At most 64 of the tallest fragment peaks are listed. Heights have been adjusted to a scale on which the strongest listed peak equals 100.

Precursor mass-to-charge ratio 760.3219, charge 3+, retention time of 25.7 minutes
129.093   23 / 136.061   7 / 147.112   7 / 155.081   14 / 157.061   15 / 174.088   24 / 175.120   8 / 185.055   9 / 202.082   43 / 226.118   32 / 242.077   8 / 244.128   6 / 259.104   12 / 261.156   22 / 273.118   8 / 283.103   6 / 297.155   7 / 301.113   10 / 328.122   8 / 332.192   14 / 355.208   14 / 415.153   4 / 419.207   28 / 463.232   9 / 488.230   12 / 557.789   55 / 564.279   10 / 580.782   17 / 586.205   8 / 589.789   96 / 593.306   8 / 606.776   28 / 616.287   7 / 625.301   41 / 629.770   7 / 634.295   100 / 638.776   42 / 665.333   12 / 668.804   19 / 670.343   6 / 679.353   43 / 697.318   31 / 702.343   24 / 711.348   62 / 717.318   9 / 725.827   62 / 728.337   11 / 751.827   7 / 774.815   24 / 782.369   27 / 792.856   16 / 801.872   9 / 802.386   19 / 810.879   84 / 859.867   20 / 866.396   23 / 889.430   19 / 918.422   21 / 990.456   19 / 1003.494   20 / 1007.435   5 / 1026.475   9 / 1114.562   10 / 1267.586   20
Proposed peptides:
* NSGSSQGLGGS(+79.97)PGSHSHTTMANK	very strong
PTMs: phosphorylation on S11
Chemical formula: C86H140N31O38PS
Calculated monoisotopic mass: 2277.9434 Da
Precursor mass error: +0.2 ppm
Order not fixed by the main ion series: N1-S2, S4-Q6, G7-L8, G9-S11, P12-S14, H15-S16
Interpreted peaks:
129.093   23 "?" / 136.061   7 "?" / 147.112   7 "y1" / 155.081   14 "int. PG" / 157.061   15 "?" / 174.088   24 "a2" / 175.120   8 "?" / 185.055   9 "b2-NH3" / 202.082   43 "b2" / 226.118   32 "?" / 242.077   8 "b3-NH3" / 244.128   6 "y2-NH3" / 259.104   12 "b3" / 261.156   22 "y2" / 273.118   8 "int. SQG" / 283.103   6 "?" / 297.155   7 "?" / 301.113   10 "?" / 328.122   8 "b4-H2O" / 332.192   14 "y3" / 355.208   14 "?" / 415.153   4 "b5-H2O" / 419.207   28 "?" / 463.232   9 "y4" / 488.230   12 "?" / 557.789   55 "?" / 564.279   10 "y5" / 580.782   17 "?" / 586.205   8 "?" / 589.789   96 "?" / 593.306   8 "?" / 606.776   28 "?" / 616.287   7 "?" / 625.301   41 "?" / 629.770   7 "?" / 634.295   100 "y12²⁺" / 638.776   42 "?" / 665.333   12 "y6" / 668.804   19 "y13-H3PO4²⁺" / 670.343   6 "?" / 679.353   43 "?" / 697.318   31 "y14-H3PO4²⁺" / 702.343   24 "?" / 711.348   62 "?" / 717.318   9 "?" / 725.827   62 "y15-H3PO4²⁺" / 728.337   11 "?" / 751.827   7 "?" / 774.815   24 "y15²⁺" / 782.369   27 "y16-H3PO4²⁺" / 792.856   16 "?" / 801.872   9 "?" / 802.386   19 "y7" / 810.879   84 "y17-H3PO4²⁺" / 859.867   20 "y17²⁺" / 866.396   23 "?" / 889.430   19 "?" / 918.422   21 "y19-H3PO4²⁺" / 990.456   19 "y21-H3PO4²⁺" / 1003.494   20 "?" / 1007.435   5 "?" / 1026.475   9 "y9" / 1114.562   10 "?" / 1267.586   20 "y12"

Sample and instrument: Sample origin: Homo sapiens. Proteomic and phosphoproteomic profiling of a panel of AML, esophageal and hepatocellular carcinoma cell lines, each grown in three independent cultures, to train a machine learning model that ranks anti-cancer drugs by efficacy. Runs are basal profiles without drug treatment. The sample: material: cancer cell line. Enzyme: trypsin. Analysis was carried out on Q Exactive Plus.